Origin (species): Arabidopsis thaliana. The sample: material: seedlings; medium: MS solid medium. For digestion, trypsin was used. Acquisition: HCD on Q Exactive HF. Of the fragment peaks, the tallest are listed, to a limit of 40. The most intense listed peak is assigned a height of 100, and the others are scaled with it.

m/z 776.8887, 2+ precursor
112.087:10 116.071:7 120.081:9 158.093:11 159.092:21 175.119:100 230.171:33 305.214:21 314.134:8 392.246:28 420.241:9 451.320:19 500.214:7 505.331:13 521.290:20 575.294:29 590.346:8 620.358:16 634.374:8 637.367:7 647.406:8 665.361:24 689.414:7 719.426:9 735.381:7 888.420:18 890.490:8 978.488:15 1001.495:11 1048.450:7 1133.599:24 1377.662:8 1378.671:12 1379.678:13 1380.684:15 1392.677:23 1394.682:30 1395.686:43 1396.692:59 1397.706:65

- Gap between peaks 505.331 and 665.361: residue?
  The step is 160.030; cysteine (C) with carbamidomethylation has residue mass 160.031 and matches it.

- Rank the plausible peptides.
  [TMTpro]-SLC[Carbamidomethyl]PSEWVDR, 99%

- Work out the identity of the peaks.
  112.087 -> imm(R-NH3), 158.093 -> y1-NH3, 159.092 -> imm(W), 175.119 -> y1, 305.214 -> tag ion, 314.134 -> int(PSE), 392.246 -> b1, 500.214 -> int(PSEW), 505.331 -> b2, 575.294 -> y4, 637.367 -> a3, 665.361 -> b3, 888.420 -> y7, 978.488 -> b6, 1048.450 -> y8, 1378.671 -> b9, 1379.678 -> b9 isotope, 1380.684 -> b9 2nd isotope

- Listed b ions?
  b1, b2, b3, b6 and b9.

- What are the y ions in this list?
  y1, y4, y7 and y8.

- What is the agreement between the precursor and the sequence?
  The calculated value is m/z 776.8911, and the resulting error is -3.1 ppm.

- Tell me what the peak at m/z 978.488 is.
  m/z 978.488: b6, the first 6 residues (SLCPSE), charge 1+.